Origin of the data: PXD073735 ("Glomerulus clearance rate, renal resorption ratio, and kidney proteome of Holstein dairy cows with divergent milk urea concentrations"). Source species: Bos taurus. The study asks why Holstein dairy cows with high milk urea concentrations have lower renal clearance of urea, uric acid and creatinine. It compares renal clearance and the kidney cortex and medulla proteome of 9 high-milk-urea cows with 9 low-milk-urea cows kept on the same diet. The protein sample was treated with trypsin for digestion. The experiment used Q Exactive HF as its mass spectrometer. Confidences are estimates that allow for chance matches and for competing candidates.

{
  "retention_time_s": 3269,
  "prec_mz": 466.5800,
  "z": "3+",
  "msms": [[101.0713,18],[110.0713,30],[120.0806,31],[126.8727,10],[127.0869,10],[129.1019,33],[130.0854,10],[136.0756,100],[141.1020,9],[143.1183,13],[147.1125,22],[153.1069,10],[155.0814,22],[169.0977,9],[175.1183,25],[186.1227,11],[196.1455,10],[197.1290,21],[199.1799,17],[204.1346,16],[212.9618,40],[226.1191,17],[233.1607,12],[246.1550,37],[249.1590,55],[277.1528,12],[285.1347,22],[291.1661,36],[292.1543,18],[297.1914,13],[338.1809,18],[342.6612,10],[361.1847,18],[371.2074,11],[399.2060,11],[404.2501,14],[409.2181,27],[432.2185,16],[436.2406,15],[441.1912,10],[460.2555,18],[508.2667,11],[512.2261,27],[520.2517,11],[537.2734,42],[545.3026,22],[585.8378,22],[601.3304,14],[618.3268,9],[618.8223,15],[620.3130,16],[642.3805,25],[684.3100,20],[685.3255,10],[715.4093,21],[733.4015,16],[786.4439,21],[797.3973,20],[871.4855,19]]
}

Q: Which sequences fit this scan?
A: YLGPAVLM(ox)QAYR (99%)

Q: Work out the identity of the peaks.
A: 101.0713 immonium Q, 136.0756 immonium Y, 175.1183 y1, 226.1191 int. GPA, 249.1590 a2, 277.1528 b2, 338.1809 y2, 342.6612 y5^2, 399.2060 y6^2, 409.2181 y3, 520.2517 y4-NH3, 537.2734 y4, 601.3304 b6, 620.3130 y5-CH4SO, 684.3100 y5, 733.4015 y6-CH4SO, 797.3973 y6

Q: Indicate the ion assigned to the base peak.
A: For m/z 136.0756, the assignment is immonium Y: the immonium ion of tyrosine.

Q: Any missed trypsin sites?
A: Missed sites: 0.